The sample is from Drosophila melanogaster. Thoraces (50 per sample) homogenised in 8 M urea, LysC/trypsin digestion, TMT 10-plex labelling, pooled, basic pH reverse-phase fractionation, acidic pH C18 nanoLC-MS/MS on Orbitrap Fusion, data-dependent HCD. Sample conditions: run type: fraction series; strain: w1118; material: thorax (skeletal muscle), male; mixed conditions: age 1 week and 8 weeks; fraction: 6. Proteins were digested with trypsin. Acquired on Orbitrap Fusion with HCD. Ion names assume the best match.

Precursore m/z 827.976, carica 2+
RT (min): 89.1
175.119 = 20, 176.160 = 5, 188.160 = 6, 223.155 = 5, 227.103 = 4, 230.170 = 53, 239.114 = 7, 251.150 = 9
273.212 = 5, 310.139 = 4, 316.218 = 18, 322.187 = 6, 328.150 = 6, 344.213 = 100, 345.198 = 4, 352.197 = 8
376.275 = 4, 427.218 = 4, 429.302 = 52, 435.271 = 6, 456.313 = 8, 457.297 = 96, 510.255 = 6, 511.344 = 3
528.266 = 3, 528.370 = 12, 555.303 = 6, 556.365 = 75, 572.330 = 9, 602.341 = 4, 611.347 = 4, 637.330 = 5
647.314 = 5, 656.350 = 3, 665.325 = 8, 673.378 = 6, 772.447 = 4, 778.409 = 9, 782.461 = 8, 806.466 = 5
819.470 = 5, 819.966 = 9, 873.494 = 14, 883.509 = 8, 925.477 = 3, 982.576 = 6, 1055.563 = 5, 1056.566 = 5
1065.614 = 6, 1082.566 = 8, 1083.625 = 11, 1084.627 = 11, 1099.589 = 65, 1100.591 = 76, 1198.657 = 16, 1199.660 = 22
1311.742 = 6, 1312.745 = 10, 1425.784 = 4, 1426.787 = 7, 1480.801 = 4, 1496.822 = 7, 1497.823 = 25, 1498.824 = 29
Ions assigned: y1 +R 175.119; y2 +F 322.187; y3 +L 435.271; y4 +H 572.330; y5 +T 673.378; y6 +V 772.447; y7 +T 873.494; y9 +PE 1099.589; y10 +V 1198.657; y11 +I 1311.742; b1 +[TMT6plex]-N 344.213; b2 +I 457.297; b3 +V 556.365; b5 +PE 782.461; b6 +T 883.509; b7 +V 982.576; b8 +T 1083.625; y4-17 555.303; y5-17 656.350; y9-17 1082.566; b8-18 1065.614; a1 316.218; a2 429.302; a3 528.370; p-17^2 819.470; int(HL-28) 223.155; int(PE) 227.103; int(TH) 239.114; int(HL) 251.150; int(PET-18) 310.139; int(PET) 328.150; int(THL) 352.197; int(VPET) 427.218; int(PETVT) 528.266; int(PETVTH) 665.325; cleaved tag 230.170; p-17^2+i 819.966; b8+i 1084.627; y9+i 1100.591; y10+i 1199.660; y11+i 1312.745
Call: [TMT6plex]-NIVPETVTHLFR - secure
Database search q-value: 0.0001
Protein match: Proteasome subunit alpha type-6 (Prosalpha1, Q9XZJ4)
Taxon: Drosophila melanogaster
Residues whose order the peaks leave open: P4-E5